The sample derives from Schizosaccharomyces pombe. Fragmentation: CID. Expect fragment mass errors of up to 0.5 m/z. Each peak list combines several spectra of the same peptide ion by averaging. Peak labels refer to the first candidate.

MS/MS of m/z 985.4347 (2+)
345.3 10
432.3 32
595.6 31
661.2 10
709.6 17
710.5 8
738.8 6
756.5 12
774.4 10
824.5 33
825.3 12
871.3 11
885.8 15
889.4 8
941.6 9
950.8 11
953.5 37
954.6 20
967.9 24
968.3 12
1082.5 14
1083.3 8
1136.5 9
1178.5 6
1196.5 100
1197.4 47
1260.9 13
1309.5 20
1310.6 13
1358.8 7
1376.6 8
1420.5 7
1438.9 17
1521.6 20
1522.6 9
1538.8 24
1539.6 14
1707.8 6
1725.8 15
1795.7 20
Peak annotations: y3 = 345.3 | y4 = 432.3 | y5 = 595.6 | y6 = 709.6 | y7 = 824.5 | y8 = 953.5 | y9 = 1082.5 | y10 = 1196.5 | y11 = 1309.5 | y12 = 1438.9 | y15^2+ = 885.8 | b6 = 661.2 | b7 = 774.4 | b13 = 1538.8 | b16 = 1795.7 | y10-18 = 1178.5 | y12-18 = 1420.5 | b7-18 = 756.5 | b8-17 = 871.3 | b12-17 = 1358.8 | b13-17 = 1521.6 | b15-17 = 1707.8 | y6 iso1 = 710.5 | y8 iso1 = 954.6 | y9 iso1 = 1083.3 | y10 iso1 = 1197.4 | y11 iso1 = 1310.6 | b13-17 iso1 = 1522.6
What it could be:
1) VTSDEEINEEDNYSVAR - 99%
PTMs: none
Calculated mass: 1968.8549 Da
Share of listed intensity explained: 80%
Protein: Adenylate cyclase (cyr1, P14605)
Protein positions: 369-385